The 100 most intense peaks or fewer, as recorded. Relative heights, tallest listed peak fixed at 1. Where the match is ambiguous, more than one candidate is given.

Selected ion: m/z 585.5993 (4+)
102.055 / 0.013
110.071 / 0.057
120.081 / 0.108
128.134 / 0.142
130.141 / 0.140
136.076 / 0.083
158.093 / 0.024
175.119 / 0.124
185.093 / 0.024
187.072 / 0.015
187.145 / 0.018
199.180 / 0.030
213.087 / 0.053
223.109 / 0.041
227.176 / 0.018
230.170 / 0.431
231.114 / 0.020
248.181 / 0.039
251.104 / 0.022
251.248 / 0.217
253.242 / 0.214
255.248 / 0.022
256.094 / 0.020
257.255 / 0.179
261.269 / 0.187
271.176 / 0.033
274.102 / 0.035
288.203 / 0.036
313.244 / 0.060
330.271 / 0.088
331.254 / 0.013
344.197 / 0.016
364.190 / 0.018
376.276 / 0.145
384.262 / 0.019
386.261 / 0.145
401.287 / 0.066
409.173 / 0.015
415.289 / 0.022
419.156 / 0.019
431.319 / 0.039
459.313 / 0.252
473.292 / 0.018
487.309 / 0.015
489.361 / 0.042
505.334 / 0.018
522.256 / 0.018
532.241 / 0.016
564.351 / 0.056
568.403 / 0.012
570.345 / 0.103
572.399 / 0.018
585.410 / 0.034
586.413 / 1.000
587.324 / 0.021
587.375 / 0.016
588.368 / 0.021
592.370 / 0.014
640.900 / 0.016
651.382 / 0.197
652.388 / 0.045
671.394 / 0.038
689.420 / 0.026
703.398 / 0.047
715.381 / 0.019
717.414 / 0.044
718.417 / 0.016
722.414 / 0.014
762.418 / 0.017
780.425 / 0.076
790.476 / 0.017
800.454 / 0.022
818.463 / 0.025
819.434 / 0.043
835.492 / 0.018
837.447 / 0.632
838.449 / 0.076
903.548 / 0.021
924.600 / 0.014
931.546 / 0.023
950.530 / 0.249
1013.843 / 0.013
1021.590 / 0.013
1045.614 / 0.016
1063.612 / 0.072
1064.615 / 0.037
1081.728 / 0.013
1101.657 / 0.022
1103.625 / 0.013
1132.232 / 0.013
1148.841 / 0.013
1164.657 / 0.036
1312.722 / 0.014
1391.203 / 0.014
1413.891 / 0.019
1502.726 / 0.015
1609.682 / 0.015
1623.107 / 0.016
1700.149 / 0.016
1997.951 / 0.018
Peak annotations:
- 837.447: y7
- 230.170: intact tag
- 459.313: b2
- 950.530: y8
- 651.382: y5
- 128.134: tag reporter
- 130.141: tag reporter
- 175.119: y1
- 120.081: immonium F
- 570.345: internal K[TMT6plex]PD
- 136.076: immonium Y
- 780.425: y6
- 838.449: y7 13C
- 1063.612: y9
- 401.287: y3
- 564.351: y4
- 213.087: internal PD
- 652.388: y5 13C
- 717.414: internal PDK[TMT6plex]F
- 819.434: y7-18
- 223.109: internal SY-28
- 431.319: a2
- 671.394: b4
- 1064.615: y9 13C
- 1164.657: y10
- 288.203: y2
- 274.102: internal GES
- 271.176: y2-17
- 199.180: internal LI-28
- 818.463: internal PDK[TMT6plex]FT
- 158.093: y1-17
- 185.093: internal PD-28
- 931.546: internal PDK[TMT6plex]FTL
- 251.104: internal SY
- 588.368: b6^2+
- 256.094: internal GES-18
- 384.262: y3-17
- 473.292: internal DK[TMT6plex]
- 505.334: internal K[TMT6plex]F
- 227.176: internal LI
- 364.190: internal SYL
- 762.418: y6-18
- 718.417: internal PDK[TMT6plex]F 13C
- 1045.614: y9-18
- 187.072: internal GE
- 102.055: immonium E
Match: TK[TMT6plex]PDK[TMT6plex]FTLIGESYLIR - secure, 98%
Modified residues: a TMT 6/10/11-plex tag on K2 and a TMT 6/10/11-plex tag on K5
Chemical formula: C103[13C]8H181N23[15N]2O29
Calculated monoisotopic mass: 2338.3666 Da
Precursor error: +0.6 ppm
Bonds covered: 12 of 15
Residues whose order the peaks leave open: T1-K2, P3-D4, K5-F6

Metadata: Biological source: Mytilus galloprovincialis. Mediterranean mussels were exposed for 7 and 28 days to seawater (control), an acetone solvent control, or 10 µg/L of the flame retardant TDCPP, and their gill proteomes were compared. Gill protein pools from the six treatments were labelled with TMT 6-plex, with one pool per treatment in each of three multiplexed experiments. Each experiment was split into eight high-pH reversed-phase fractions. Sample conditions: run type: fraction series; material: gills; mixed conditions: control, solvent control (acetone) and TDCPP 10 µg/L at 7 and 28 days; extract: high pH reversed-phase peptide fraction; fraction: fraction 7. Digestion enzyme: trypsin. Instrument used: LTQ Orbitrap Elite.